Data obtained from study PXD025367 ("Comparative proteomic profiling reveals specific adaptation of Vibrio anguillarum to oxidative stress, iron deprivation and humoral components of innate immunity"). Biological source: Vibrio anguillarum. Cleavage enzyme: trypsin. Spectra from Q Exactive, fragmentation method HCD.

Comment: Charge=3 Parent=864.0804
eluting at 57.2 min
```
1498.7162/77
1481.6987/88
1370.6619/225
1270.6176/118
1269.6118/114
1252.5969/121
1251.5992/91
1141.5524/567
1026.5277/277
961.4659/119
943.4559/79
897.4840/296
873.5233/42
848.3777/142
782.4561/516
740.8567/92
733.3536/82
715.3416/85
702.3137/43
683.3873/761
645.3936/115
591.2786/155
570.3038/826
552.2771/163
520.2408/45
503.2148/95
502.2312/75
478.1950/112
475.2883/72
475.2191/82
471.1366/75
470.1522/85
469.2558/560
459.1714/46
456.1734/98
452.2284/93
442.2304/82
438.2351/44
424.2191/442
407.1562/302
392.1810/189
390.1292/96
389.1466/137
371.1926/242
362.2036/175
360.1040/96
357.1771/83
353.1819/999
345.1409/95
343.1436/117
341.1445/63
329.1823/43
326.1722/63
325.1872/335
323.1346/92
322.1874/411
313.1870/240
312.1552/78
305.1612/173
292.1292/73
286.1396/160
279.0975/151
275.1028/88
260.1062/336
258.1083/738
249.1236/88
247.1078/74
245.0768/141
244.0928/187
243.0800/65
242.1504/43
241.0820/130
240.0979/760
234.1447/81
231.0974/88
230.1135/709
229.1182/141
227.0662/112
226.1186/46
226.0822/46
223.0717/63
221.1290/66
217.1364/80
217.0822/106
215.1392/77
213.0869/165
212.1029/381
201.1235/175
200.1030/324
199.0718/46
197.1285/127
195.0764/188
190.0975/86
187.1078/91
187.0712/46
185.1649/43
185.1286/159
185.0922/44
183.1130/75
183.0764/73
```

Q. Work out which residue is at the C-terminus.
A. R, that is, arginine.

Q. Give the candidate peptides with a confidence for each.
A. EQLAQYDIMQTQDEDVLTFFR
Confidence in the match: confident
Not ruled out: none

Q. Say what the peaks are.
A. 322.1874 y2, 469.2558 y3, 570.3038 y4, 683.3873 y5, 782.4561 y6, 897.4840 y7, 1026.5277 y8, 1141.5524 y9, 1269.6118 y10, 1370.6619 y11, 1498.7162 y12, 258.1083 b2, 371.1926 b3, 442.2304 b4, 733.3536 b6, 848.3777 b7, 961.4659 b8, 305.1612 y2-17, 452.2284 y3-17, 1251.5992 y10-18, 1481.6987 y12-17, 740.8567 y12-18^2+, 240.0979 b2-18, 241.0820 b2-17, 353.1819 b3-18, 424.2191 b4-18, 552.2771 b5-18, 715.3416 b6-18, 943.4559 b8-18, 230.1135 a2, 185.1286 int. LA, 197.1285 int. LT-18, 200.1030 int. AQ, 201.1235 int. DI-28, 215.1392 int. LT, 217.0822 int. DE-28, 221.1290 int. TF-28, 227.0662 int. DE-18, 229.1182 int. DI, 242.1504 int. QL, 244.0928 int. QD, 245.0768 int. DE, 249.1236 int. TF, 260.1062 int. MQ, 279.0975 int. YD, 292.1292 int. QY, 313.1870 int. QLA, 345.1409 int. TQD, 360.1040 int. DED, 392.1810 int. YDI, 407.1562 int. QYD, 459.1714 int. DEDV, 478.1950 int. AQYD, 520.2408 int. QYDI, 1252.5969 y10-18 isotope, 1270.6176 y10 isotope
Likely also present: GLDLAVVGLSETDSTTGVNLGLLGASK (3+), giving 234.1447 y2, 286.1396 b3, 362.2036 y4, 475.2883 y5, 645.3936 y7